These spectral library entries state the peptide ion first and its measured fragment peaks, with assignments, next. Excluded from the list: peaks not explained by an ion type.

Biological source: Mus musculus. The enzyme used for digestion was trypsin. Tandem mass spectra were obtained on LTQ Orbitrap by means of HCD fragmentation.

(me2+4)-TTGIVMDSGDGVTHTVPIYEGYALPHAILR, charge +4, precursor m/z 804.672
110.072 / 2 (immonium H)
136.076 / 50 (immonium Y)
175.119 / 9 (y_1)
183.149 / 11 (internal PI-CO)
209.104 / 2 (internal HA)
211.144 / 8 (internal PI)
235.120 / 15 (internal PH)
239.114 / 6 (internal TH)
265.118 / 3 (internal YE-CO)
270.182 / 2 (internal GIV)
271.179 / 2 (y_2-NH3)
272.160 / 9 (internal TGI)
288.203 / 4 (y_2)
292.130 / 3 (internal GYA)
292.180 / 4 (b_3)
293.113 / 6 (internal YE)
305.196 / 12 (y_5++)
306.156 / 5 (internal PHA)
322.151 / 3 (internal THT-H2O)
340.160 / 3 (internal THT)
350.136 / 8 (internal YEG)
353.722 / 14 (y_6++)
371.230 / 2 (internal TGIV)
374.206 / 5 (internal PIY)
377.271 / 2 (a_4)
401.290 / 4 (y_3)
405.265 / 4 (b_4)
419.241 / 7 (internal ALPH)
472.325 / 16 (y_4)
503.251 / 4 (internal PIYE)
504.332 / 7 (b_5)
560.273 / 5 (internal PIYEG)
592.357 / 2 (y_5-NH3)
609.385 / 11 (y_5)
689.411 / 6 (y_6-NH3)
702.349 / 2 (b_14++)
706.437 / 100 (y_6)
819.524 / 17 (y_7)
890.559 / 22 (y_8)
907.464 / 6 (b_18++)
1053.625 / 6 (y_9)
1110.646 / 19 (y_10)
1239.687 / 9 (y_11)
1402.747 / 8 (y_12)
1612.892 / 13 (y_14)
Certainty: high

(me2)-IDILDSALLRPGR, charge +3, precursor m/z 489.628
114.128 / 100 (a_1)
158.091 / 6 (y_1-NH3)
175.119 / 39 (y_1)
199.180 / 8 (internal IL-CO)
201.123 / 31 (internal DI-CO)
227.174 / 6 (internal IL)
229.117 / 14 (internal DI)
329.193 / 15 (y_3)
356.238 / 5 (y_6++)
435.271 / 54 (y_8++)
468.266 / 8 (y_4-NH3)
549.328 / 12 (y_10++)
581.357 / 8 (y_5-NH3)
605.867 / 21 (y_11++)
663.381 / 75 (y_12++)
694.439 / 6 (y_6-NH3)
782.494 / 5 (y_7)
852.510 / 7 (y_8-NH3)
967.538 / 12 (y_9-NH3)
984.551 / 6 (y_9)
Certainty: high